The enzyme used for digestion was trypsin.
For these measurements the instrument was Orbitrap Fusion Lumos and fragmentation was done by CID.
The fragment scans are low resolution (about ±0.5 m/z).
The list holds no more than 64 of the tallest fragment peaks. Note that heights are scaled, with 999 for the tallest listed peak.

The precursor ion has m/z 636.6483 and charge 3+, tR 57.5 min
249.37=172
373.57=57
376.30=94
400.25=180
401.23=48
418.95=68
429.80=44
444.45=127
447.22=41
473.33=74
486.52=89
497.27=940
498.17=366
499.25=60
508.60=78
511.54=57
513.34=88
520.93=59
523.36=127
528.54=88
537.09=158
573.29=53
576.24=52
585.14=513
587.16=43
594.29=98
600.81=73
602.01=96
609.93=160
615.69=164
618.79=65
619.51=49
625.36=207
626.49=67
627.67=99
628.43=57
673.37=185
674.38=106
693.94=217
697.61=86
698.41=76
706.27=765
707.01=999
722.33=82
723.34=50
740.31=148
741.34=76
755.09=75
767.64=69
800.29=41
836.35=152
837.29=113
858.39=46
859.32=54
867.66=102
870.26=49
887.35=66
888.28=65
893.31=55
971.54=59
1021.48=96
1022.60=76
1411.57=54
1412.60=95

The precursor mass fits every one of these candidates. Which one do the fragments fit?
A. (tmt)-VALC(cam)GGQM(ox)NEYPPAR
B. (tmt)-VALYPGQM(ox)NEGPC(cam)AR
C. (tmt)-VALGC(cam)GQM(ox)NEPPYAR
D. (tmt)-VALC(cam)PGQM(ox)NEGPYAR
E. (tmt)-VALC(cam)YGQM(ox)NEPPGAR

(tmt)-VALC(cam)YGQM(ox)NEPPGAR, labeled E.

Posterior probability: 0.99
Peaks accounted for:
y5++: 249.37
y4 or b2: 400.25
y8++: 444.45
y5: 497.27
y5 isotope: 498.17
b3: 513.34
y10++: 537.09
b8++: 585.14
b4: 673.37
b4 isotope: 674.38
b10++: 706.27
y7-H2O: 722.33
y7: 740.31
y7 isotope: 741.34
b5: 836.35
b14-H2O++: 858.39
b14++: 867.66
y8: 887.35
b6: 893.31
b7: 1021.48
b7 isotope: 1022.60
b10: 1411.57